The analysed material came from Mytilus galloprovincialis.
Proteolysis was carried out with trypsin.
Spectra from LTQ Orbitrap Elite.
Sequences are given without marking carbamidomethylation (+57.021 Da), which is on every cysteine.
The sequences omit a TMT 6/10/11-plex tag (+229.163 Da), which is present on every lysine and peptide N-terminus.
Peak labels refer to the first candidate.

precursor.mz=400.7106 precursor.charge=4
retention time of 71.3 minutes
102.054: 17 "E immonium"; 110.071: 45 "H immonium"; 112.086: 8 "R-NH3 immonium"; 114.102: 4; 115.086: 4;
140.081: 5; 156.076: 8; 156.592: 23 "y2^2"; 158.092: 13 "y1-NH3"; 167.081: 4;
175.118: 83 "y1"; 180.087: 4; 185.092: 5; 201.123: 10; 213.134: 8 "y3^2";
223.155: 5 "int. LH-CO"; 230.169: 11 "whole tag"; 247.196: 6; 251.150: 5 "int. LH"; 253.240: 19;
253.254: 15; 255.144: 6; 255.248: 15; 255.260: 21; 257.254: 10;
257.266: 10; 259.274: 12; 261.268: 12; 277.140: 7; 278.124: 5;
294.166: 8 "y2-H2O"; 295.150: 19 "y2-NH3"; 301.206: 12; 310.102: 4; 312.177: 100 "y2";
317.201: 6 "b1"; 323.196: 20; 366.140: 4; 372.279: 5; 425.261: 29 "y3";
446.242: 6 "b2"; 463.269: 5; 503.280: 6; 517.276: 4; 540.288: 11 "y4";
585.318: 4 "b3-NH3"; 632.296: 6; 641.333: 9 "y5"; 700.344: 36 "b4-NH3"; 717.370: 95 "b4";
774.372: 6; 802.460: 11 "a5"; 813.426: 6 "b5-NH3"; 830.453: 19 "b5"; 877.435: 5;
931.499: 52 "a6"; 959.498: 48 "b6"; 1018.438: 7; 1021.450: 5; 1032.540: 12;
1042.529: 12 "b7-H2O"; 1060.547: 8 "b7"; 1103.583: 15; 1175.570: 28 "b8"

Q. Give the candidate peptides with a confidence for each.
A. SERDLETDLHR (prob. 0.99)

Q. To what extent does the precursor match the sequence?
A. Against the calculated m/z of 400.7127, the error is -5.1 ppm.

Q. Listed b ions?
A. b1, b2, b4, b5, b6, b7 and b8.

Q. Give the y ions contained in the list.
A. y1, y2, y3, y4 and y5.

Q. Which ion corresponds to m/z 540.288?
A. At m/z 540.288 the ion is y4, which denotes the last 4 residues (DLHR), charge 1+.